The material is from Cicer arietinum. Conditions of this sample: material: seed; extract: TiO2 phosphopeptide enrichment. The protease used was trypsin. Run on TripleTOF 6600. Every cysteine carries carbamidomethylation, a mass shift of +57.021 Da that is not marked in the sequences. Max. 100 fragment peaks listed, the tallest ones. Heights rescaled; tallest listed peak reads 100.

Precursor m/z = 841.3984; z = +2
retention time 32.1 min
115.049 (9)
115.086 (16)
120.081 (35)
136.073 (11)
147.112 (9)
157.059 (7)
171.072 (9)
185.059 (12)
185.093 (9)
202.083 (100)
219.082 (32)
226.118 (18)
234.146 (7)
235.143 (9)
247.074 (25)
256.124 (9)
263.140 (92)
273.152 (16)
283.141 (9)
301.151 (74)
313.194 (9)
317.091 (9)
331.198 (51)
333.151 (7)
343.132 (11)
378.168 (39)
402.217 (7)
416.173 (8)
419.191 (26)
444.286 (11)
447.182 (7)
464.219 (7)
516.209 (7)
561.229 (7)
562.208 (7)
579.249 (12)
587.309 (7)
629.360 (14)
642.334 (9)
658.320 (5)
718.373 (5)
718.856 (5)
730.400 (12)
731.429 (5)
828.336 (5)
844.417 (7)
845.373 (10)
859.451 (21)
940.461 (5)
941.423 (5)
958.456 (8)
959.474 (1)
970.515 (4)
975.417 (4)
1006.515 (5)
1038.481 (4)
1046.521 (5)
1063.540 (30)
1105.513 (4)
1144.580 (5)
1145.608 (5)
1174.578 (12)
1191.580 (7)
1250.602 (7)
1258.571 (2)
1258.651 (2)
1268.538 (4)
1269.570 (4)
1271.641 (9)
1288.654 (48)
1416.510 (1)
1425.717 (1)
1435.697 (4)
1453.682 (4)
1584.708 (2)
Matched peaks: 120.081: immonium F, 147.112: y1, 219.082: a2, 234.146: y2, 247.074: b2, 283.141: internal PQG, 331.198: y3, 378.168: internal FET, 416.173: internal ETAN, 444.286: y4, 587.309: y11-H2O 2+, 629.360: y6, 718.373: y13 2+, 730.400: y7, 859.451: y8, 1006.515: y9, 1046.521: y10-NH3, 1063.540: y10, 1174.578: y11-NH3, 1191.580: y11, 1271.641: y12-NH3, 1288.654: y12, 1435.697: y13
Ranking:
#1 DMFPQGFETANLPSK (high, 99%)
PTMs: none
Chemical formula: C75H112N18O24S
Precursor error: +0.3 ppm
Explained intensity: 39%
Stretches of unproven order: D1-M2, A10-N11